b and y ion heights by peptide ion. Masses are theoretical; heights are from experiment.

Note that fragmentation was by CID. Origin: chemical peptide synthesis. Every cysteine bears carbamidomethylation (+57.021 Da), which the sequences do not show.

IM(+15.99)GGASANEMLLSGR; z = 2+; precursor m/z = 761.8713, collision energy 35
232.140/5 y(2)
261.127/11 b(2)
318.148/6 b(3)
319.172/29 y(3)
375.170/3 b(4)
432.257/37 y(4)
446.207/10 b(5)
460.237/1 y(8)^2
533.239/4 b(6)
539.271/2 y(10)^2
545.341/26 y(5)
574.790/2 y(11)^2
603.301/2 y(12)^2
604.276/12 b(7)
631.812/5 y(13)^2
676.381/26 y(6)
705.329/32 y(14)^2
718.319/9 b(8)
805.424/16 y(7)
847.361/6 b(9)
919.467/38 y(8)
978.402/8 b(10)
990.504/35 y(9)
1077.536/65 y(10)
1091.486/15 b(11)
1148.573/12 y(11)
1204.570/18 b(12)
1205.594/18 y(12)
1262.616/100 y(13)
1291.602/5 b(13)

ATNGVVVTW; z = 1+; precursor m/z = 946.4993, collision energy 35
306.145/8 y(2)
344.156/3 b(4)
405.213/1 y(3)
443.225/13 b(5)
504.282/21 y(4)
542.293/49 b(6)
603.350/1 y(5)
641.362/96 b(7)
660.372/3 y(6)
742.409/100 b(8)
774.414/11 y(7)
875.462/1 y(8)

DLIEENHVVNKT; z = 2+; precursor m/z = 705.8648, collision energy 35
229.118/13 b(2)
248.160/7 y(2)
342.202/12 b(3)
362.203/21 y(3)
426.198/4 b(7)^2
461.272/23 y(4)
470.746/1 y(8)^2
471.245/7 b(4)
525.267/1 b(9)^2
535.267/10 y(9)^2
560.340/14 y(5)
582.288/5 b(10)^2
591.809/32 y(10)^2
600.288/5 b(5)
646.336/9 b(11)^2
648.351/23 y(11)^2
697.399/81 y(6)
811.442/23 y(7)
851.389/21 b(7)
940.485/24 y(8)
950.458/70 b(8)
1049.526/100 b(9)
1069.527/36 y(9)
1163.569/44 b(10)
1182.611/6 y(10)

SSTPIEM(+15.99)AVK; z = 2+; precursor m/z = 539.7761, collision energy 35
276.119/6 b(3)
402.220/44 y(7)^2
452.744/62 y(8)^2
464.254/2 y(4)
486.256/2 b(5)
593.296/6 y(5)
706.380/2 y(6)
803.433/100 y(7)
904.481/10 y(8)
932.439/6 b(9)

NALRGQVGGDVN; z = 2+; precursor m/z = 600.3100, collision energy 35
186.087/1 b(2)
232.129/6 y(2)
299.171/4 b(3)
347.156/1 y(3)
404.178/4 y(4)
455.272/18 b(4)
461.199/25 y(5)
484.749/62 b(10)^2
507.770/10 y(10)^2
512.294/3 b(5)
534.283/100 b(11)^2
543.289/3 y(11)^2
560.267/18 y(6)
640.353/22 b(6)
739.421/49 b(7)
745.348/11 y(8)
796.442/10 b(8)
853.464/6 b(9)
901.449/9 y(9)
968.491/25 b(10)
1014.533/5 y(10)
1067.559/16 b(11)

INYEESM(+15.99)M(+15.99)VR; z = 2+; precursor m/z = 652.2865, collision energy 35
228.134/29 b(2)
274.187/7 y(2)
391.198/22 b(3)
392.670/4 y(6)^2
421.223/13 y(3)
457.191/4 y(7)^2
520.240/23 b(4)
538.723/68 y(8)^2
568.258/18 y(4)
595.744/28 y(9)^2
655.290/1 y(5)
736.315/3 b(6)
784.333/81 y(6)
883.350/5 b(7)
913.375/72 y(7)
1030.386/5 b(8)
1076.439/100 y(8)
1129.454/24 b(9)
1190.482/5 y(9)